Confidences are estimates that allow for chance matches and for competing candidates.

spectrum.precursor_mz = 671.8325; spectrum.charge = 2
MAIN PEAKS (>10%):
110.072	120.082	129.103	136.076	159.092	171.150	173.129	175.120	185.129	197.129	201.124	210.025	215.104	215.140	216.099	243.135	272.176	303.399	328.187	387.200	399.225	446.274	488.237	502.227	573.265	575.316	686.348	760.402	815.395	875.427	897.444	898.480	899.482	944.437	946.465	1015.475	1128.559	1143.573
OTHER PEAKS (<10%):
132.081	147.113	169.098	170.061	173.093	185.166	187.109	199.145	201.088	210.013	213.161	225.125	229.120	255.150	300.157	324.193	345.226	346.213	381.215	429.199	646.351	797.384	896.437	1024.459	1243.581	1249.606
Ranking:
  VDLAEELADPDR, high
PTMs: none
Error: +6.9 ppm
Share of listed intensity explained: 51%
Order taken from the database: P10-D11
Fragment annotation: [(387.200, "y3"), (175.120, "y1"), (944.437, "y8"), (1015.475, "y9"), (815.395, "y7"), (215.140, "internal EL-CO"), (686.348, "y6"), (573.265, "y5"), (328.187, "b3"), (215.104, "b2"), (243.135, "internal EL"), (502.227, "y4"), (201.124, "internal DL-CO"), (185.129, "internal LA"), (399.225, "b4"), (1128.559, "y10"), (201.088, "internal AE"), (229.120, "internal DL"), (187.109, "a2"), (429.199, "internal DLAE"), (173.093, "internal AE-CO"), (300.157, "internal DLA"), (1243.581, "y11"), (797.384, "y7-H2O"), (381.215, "b4-H2O"), (225.125, "internal EL-H2O")]

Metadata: Species of origin: Drosophila melanogaster. For digestion, trypsin was used. Spectra were acquired by HCD fragmentation.